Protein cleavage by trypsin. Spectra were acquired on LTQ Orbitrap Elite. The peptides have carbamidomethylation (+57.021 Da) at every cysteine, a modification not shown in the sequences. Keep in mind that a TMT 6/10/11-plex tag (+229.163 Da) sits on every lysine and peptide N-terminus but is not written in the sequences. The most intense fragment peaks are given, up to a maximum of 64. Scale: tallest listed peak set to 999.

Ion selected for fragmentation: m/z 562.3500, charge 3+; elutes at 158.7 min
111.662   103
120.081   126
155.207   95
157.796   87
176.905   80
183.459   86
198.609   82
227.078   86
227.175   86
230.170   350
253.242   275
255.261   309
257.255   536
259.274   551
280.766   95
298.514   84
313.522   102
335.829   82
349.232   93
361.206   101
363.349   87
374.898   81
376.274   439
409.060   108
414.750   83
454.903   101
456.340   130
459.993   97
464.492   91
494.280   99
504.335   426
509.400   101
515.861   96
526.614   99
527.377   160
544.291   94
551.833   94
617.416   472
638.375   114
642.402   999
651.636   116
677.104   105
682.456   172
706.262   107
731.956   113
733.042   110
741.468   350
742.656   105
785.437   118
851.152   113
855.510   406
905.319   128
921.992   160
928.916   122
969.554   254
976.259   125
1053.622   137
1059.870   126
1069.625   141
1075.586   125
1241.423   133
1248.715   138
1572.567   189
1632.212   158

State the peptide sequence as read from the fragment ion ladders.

Given a precursor m/z of 562.3500 and a charge of 3+, the neutral mass equals 1684.028 Da.

With water plus a proton (19.018) as the starting point, the y ladder from the C-terminus reads:
y1 376.274: +357.256 = K(+229.16)
y2 504.335: +128.061 = Q
y3 617.416: +113.081 = L/I
Intact peptide (MH+) less the final y ion: 1067.62 = an unresolved gap

Reading the b ions from the N-terminus, with a proton (1.007) as the start:
b2 456.340: +455.333 = perhaps L/I + L/I, after taking off the terminal +229.16
b3 527.377: +71.037 = A
b4 642.402: +115.025 = D
b5 741.468: +99.066 = V
b6 855.510: +114.042 = N
b7 969.554: +114.044 = N

b 969.554 plus y 617.416 differs from the neutral mass plus two protons by 99.07 = V

Partial sequence: [455.333]ADVNNVLQK. L = Leu or Ile.

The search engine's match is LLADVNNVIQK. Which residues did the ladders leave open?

455.333 Da is [TMT6plex]-LL, whose residues add up to 455.331.
Its calculated mass is 1684.029 Da, and the precursor gives 1684.028.

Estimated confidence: 99%
Peaks accounted for: [(642.40, "b4"), (617.42, "y3"), (376.27, "y1"), (504.34, "y2"), (855.51, "b6"), (741.47, "b5"), (230.17, "intact tag"), (969.55, "b7"), (527.38, "b3"), (456.34, "b2")]